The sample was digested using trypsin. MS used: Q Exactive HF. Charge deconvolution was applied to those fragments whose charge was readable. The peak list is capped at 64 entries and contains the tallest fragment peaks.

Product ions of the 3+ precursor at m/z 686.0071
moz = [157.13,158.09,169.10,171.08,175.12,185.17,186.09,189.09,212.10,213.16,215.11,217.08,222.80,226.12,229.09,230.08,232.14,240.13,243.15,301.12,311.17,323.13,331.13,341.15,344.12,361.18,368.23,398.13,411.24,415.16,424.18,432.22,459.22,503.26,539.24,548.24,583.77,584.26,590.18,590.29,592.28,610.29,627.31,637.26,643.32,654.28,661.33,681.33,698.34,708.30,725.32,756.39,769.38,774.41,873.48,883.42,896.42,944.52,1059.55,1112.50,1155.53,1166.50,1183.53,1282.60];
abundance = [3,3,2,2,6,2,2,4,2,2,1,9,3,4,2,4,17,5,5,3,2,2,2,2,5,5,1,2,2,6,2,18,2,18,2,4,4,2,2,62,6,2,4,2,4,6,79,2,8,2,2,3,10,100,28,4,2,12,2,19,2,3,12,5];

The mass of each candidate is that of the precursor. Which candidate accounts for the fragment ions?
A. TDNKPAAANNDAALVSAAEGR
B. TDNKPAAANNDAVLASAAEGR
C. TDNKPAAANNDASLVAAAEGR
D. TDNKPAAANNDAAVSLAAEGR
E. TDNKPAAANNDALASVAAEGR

Selected: B, TDNKPAAANNDAVLASAAEGR. Matched b and y ion counts: 19 for A, 21 for B, 18 for C, 18 for D and 18 for E.

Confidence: 0.99
Marked peaks: 175.12 [y1 +R] | 232.14 [y2 +G] | 361.18 [y3 +E] | 432.22 [y4 +A] | 503.26 [y5 +A] | 590.29 [y6 +S] | 661.33 [y7 +A] | 774.41 [y8 +L] | 873.48 [y9 +V] | 944.52 [y10 +A] | 1059.55 [y11 +D] | 217.08 [b2 +TD] | 331.13 [b3 +N] | 459.22 [b4 +K] | 627.31 [b6 +PA] | 698.34 [b7 +A] | 769.38 [b8 +A] | 883.42 [b9 +N] | 1112.50 [b11 +ND] | 1183.53 [b12 +A] | 1282.60 [b13 +V] | 158.09 [y1-NH3] | 215.11 [y2-NH3] | 643.32 [y7-H2O] | 539.24 [b5-NH3] | 548.24 [b11-NH3++] | 189.09 [a2] | 1155.53 [a12] | 169.10 [internal PA] | 185.17 [internal VL-CO] | 186.09 [internal AN] | 213.16 [internal VL] | 229.09 [internal NN] | 230.08 [internal DN] | 240.13 [internal PAA] | 243.15 [internal NK] | 301.12 [internal NDA] | 311.17 [internal PAAA] | 344.12 [internal NND] | 368.23 [internal KPAA] | 411.24 [internal NKPA] | 415.16 [internal ANND]